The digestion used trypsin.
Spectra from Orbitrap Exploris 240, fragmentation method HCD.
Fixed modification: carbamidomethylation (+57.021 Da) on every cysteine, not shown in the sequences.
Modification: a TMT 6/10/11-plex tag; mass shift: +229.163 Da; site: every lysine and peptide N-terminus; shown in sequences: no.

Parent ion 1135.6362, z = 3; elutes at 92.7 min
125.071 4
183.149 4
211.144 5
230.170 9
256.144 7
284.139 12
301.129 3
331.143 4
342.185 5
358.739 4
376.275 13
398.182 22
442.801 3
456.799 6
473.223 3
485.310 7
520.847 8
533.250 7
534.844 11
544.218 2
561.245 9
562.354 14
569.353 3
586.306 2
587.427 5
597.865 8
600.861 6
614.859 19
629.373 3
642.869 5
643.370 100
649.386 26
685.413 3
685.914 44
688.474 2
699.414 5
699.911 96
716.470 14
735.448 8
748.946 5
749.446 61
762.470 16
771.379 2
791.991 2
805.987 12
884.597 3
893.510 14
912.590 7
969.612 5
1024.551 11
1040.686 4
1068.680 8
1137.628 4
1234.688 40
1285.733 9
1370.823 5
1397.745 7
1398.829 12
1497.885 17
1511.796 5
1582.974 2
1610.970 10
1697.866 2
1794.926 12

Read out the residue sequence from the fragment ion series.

In neutral form, the 3+ precursor at m/z 1135.6362 has a mass of 3403.887 Da.

The y ladder begins at 19.018 (water plus a proton) and is read from the C-terminus:
y1 376.275: +357.257 = K(+229.16)
y2 562.354: +186.079 = W
y3 649.386: +87.032 = S
y4 762.470: +113.084 = L/I
y5 893.510: +131.040 = M
y6 1024.551: +131.041 = M
y7 1137.628: +113.077 = L/I
y8 1234.688: +97.060 = P
y9 1397.745: +163.057 = Y
y10 1511.796: +114.051 = N
y11 1697.866: +186.070 = W
y12 1794.926: +97.060 = P
From the last y ion up to MH+: 1609.97 = an unassigned stretch

b series, read from the N-terminus, beginning at a proton (1.007):
b1 587.427: +586.420 = K(+229.16) with the terminal +229.16
b2 716.470: +129.043 = E
b4 912.590: +196.120 = perhaps P + V (order unknown)
b5 969.612: +57.022 = G
b6 1068.680: +99.068 = V
b8 1285.733: +217.053 = perhaps C(+57.02) + G (order unknown)
b10 1497.885: +212.152 = perhaps L/I + V (order unknown)
b11 1610.970: +113.085 = L/I

Partial sequence: KE[gap 196.120]GV[gap 217.053][gap 212.152]LPWNYPLMMLSWK. Any L could be I.

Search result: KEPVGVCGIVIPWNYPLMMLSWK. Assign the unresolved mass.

196.120 Da is PV, whose residues add up to 196.121.
217.053 Da is C(+57.02)G, whose residues add up to 217.052.
212.152 Da is IV, whose residues add up to 212.152.
Calculated mass 3403.883 Da; observed 3403.887 Da.

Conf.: 0.99
Peak annotations: b8²⁺ at 643.370; b9²⁺ at 699.911; b10²⁺ at 749.446; y8 at 1234.688; y3 at 649.386; internal-PWN at 398.182; b7²⁺ at 614.859; b10 at 1497.885; y4 at 762.470; y2 at 562.354; y5 at 893.510; b2 at 716.470; y1 at 376.275; internal-PW at 284.139; y12 at 1794.926; b11²⁺ at 805.987; b6²⁺ at 534.844; y6 at 1024.551; b11 at 1610.970; internal-PWNY at 561.245; tag ion at 230.170; b8 at 1285.733; b6 at 1068.680; y9 at 1397.745; b5²⁺ at 485.310; internal-PW-CO at 256.144; b4 at 912.590; b4²⁺ at 456.799; b1 at 587.427; y10 at 1511.796; internal-IP at 211.144; internal-PLM at 342.185; b5 at 969.612; b2²⁺ at 358.739; internal-CGI at 331.143; a6 at 1040.686; internal-IP-CO at 183.149; y7 at 1137.628; internal-PLMM at 473.223; a4 at 884.597; internal-WN at 301.129; a2 at 688.474; internal-PWNYPL at 771.379; a11 at 1582.974; internal-PLMML at 586.306; y11 at 1697.866